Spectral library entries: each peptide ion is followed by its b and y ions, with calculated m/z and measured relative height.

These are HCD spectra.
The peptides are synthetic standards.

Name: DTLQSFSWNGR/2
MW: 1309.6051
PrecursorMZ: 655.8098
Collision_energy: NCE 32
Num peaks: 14
175.119 100 y1
217.082 36 b2
232.140 16 y2
346.183 28 y3
383.685 8 y6++
458.225 17 b4
491.230 10 y8++
532.263 44 y4
619.295 35 y5
766.363 55 y6
853.395 99 y7
965.436 14 b8
981.454 63 y8
1094.538 15 y9

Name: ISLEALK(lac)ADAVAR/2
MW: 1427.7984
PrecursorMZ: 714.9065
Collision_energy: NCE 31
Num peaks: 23
175.119 84 y1
201.123 76 b2
246.156 14 y2
345.224 2 y3
401.725 6 y7++
414.247 2 b7++
416.262 34 y4
443.250 29 b4
458.267 15 y8++
493.785 4 y9++
514.287 23 b5
531.289 34 y5
602.326 88 y6
627.371 5 b6
802.442 100 y7
898.524 8 b8
915.526 76 y8
986.563 54 y9
1084.589 6 b10
1115.605 44 y10
1228.690 15 y11
1254.694 1 b12
1315.722 12 y12

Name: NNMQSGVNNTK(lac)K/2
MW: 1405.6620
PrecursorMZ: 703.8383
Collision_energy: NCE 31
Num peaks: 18
147.113 19 y1
229.093 100 b2
347.229 19 y2
360.134 30 b3
448.277 15 y3
488.192 4 b4
524.275 1 y9++
562.320 9 y4
575.224 2 b5
630.786 1 b11++
676.362 26 y5
731.314 1 b7
775.431 8 y6
832.452 26 y7
845.357 1 b8
919.484 46 y8
1047.543 18 y9
1178.583 18 y10